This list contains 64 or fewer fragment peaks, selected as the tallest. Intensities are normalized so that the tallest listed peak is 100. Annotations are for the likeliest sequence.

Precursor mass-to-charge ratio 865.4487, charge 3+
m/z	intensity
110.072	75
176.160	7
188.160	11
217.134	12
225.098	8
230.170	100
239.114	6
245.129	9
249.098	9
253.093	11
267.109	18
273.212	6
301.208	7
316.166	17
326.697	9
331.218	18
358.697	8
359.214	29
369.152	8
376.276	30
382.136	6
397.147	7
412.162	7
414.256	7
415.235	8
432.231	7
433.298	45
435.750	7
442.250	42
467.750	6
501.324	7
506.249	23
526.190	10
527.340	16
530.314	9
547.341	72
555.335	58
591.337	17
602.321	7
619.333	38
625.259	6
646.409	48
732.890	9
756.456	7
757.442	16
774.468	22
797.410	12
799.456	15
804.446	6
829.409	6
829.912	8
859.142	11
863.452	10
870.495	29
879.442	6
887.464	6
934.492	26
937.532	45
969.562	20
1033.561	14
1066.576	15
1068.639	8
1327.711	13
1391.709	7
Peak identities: 376.28: y1 +K[+229.1629], 433.30: y2 +G, 547.34: y3 +N, 646.41: y4 +V, 774.47: y5 +Q, 937.53: y6 +Y, 1066.58: y7 +E, 602.32: y8 2+ +H, 359.21: b1 +[+229.1629]-E, 506.25: b2 +M[+15.9949], 619.33: b3 +I, 863.45: b5 +PF, 934.49: b6 +A, 1033.56: b7 +V, 1391.71: b11, 829.41: b13 2+ +HE, 530.31: y3-NH3, 757.44: y5-NH3, 442.25: b2-CH4SO, 555.34: b3-CH4SO, 799.46: b5-CH4SO, 870.50: b6-CH4SO, 969.56: b7-CH4SO, 1327.71: b11-CH4SO, 331.22: a1, 591.34: a3, 217.13: internal PF-CO, 225.10: internal DH-CO, 239.11: internal HE-CO, 245.13: internal PF, 249.10: internal HE-H2O, 253.09: internal DH, 267.11: internal HE, 316.17: internal PFA, 382.14: internal DHE, 397.15: internal GSDH, 415.24: internal PFAV, 110.07: imm(H), 230.17: cleaved tag, 829.91: b13 2+ isotope
Top candidate: [+229.1629]-EM[+15.9949]IPFAVVGSDHEYQVNGK[+229.1629]
Conf.: almost certain, 99%
Modified residues: a TMT 6/10/11-plex tag on the N-terminus, oxidation on M2 and a TMT 6/10/11-plex tag on K19 | Chemical formula: C110[13C]8H182N26[15N]2O35S | Calculated mass: 2593.3252 Da | Mass error: -0.4 ppm | Bond coverage: 14 of 18 | Order not shown by the fragments: P4-F5, V8-D11

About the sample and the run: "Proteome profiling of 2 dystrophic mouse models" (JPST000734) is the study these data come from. Sample from Mus musculus. Recorded for this sample: strain: C57BL/6 background; material: tibialis anterior muscle; health: mixed: healthy and Duchenne muscular dystrophy models; time: 16 weeks of age; multiplexed genotypes: wild type, mdx, mdx52 (3 mice each); fraction: IEF fraction 55. Digestion protease: trypsin. The instrument in this experiment was Q Exactive; ions were fragmented by HCD.